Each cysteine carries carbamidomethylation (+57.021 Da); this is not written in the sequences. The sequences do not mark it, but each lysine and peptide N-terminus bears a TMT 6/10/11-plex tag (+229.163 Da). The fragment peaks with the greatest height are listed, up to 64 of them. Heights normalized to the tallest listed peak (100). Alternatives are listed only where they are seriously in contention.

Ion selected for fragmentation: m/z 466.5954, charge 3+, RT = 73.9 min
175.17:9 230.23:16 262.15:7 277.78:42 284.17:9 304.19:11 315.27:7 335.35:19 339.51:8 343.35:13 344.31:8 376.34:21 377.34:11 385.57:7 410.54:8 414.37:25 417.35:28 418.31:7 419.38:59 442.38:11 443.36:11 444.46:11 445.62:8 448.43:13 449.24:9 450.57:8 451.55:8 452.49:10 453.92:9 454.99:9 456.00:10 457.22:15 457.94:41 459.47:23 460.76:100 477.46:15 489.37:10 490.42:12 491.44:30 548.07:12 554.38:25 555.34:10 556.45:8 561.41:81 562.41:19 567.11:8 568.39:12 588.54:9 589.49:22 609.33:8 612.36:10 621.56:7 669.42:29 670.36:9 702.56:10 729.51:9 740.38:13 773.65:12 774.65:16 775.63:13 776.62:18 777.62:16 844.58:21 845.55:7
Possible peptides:
#1 ALFPADHIER, probability 99%
Chemical formula: C61[13C]4H101N16[15N]O17
Calculated monoisotopic mass: 1396.7666 Da
Intensity explained: 53%
Cleavages seen: 8 of 9
Source protein: Cis-aconitate decarboxylase (Acod1, P54987)
Organism: Mus musculus
Precursor neutral mass: 1396.764 Da
Residues the ladder does not order: A1-L2
Peak annotations:
y1+: 175.17
y2+: 304.19
y3+: 417.35
y4+: 554.38
y4++: 277.78
y5+: 669.42
y5++: 335.35
y6+: 740.38
y7++: 419.38
b2+: 414.37
b3+: 561.41
b5+: 729.51
b6+: 844.58
b7++: 491.44
b8++: 548.07
b9++: 612.36
prec-H2O+++: 460.76
y3+ iso1: 418.31
y4+ iso1: 555.34
b3+ iso1: 562.41
y5+ iso1: 670.36
b6+ iso1: 845.55

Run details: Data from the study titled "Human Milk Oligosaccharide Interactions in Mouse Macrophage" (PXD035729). The sample was sourced from Mus musculus. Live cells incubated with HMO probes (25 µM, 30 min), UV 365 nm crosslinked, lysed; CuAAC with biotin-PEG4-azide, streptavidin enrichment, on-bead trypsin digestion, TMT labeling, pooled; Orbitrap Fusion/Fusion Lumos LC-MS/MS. The sample: strain: RAW 264.7; material: macrophage cells; extract: streptavidin enrichment of probe-crosslinked proteins. Digestion: trypsin. The peptide ions were fragmented by CID. Fragment masses are of low resolution, good to about 0.5 m/z.